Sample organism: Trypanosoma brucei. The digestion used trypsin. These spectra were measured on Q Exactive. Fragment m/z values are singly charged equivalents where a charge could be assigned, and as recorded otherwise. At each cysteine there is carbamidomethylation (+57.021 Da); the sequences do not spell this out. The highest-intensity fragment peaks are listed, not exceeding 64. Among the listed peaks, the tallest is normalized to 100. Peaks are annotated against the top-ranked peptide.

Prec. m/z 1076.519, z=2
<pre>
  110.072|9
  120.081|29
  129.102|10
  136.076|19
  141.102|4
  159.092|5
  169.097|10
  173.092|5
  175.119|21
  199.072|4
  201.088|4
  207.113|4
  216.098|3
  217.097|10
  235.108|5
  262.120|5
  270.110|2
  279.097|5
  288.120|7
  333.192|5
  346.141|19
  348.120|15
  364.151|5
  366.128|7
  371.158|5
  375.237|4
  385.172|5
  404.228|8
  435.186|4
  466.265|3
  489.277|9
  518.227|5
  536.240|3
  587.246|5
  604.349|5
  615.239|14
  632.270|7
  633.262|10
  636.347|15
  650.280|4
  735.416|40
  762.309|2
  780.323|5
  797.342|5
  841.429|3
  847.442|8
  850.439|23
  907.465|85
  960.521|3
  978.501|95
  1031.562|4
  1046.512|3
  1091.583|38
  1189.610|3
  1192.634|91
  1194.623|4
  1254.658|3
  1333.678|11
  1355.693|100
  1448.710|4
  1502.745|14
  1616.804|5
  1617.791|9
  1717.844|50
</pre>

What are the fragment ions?
175.12 → y1 +R
375.24 → y3 +TV
489.28 → y4 +N
636.35 → y5 +F
735.42 → y6 +V
850.44 → y7 +D
907.47 → y8 +G
978.50 → y9 +A
1091.58 → y10 +L
1192.63 → y11 +T
1355.69 → y12 +Y
1502.75 → y13 +F
1616.80 → y14 +N
1717.84 → y15 +T
235.11 → b2 +FS
364.15 → b3 +E
435.19 → b4 +A
536.24 → b5 +T
650.28 → b6 +N
797.34 → b7 +F
217.10 → b2-H2O
346.14 → b3-H2O
518.23 → b5-H2O
632.27 → b6-H2O
780.32 → b7-NH3
207.11 → a2
173.09 → int(AT)
201.09 → int(EA)
216.10 → int(TN)
262.12 → int(NF)
270.11 → int(SEA-H2O)
288.12 → int(SEA)
120.08 → F immonium
136.08 → Y immonium

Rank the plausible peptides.
FSEATNFYTLAGDVFNTVR - confident

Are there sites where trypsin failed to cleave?
Zero.

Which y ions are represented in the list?
y1, y3, y4, y5, y6, y7, y8, y9, y10, y11, y12, y13, y14 and y15.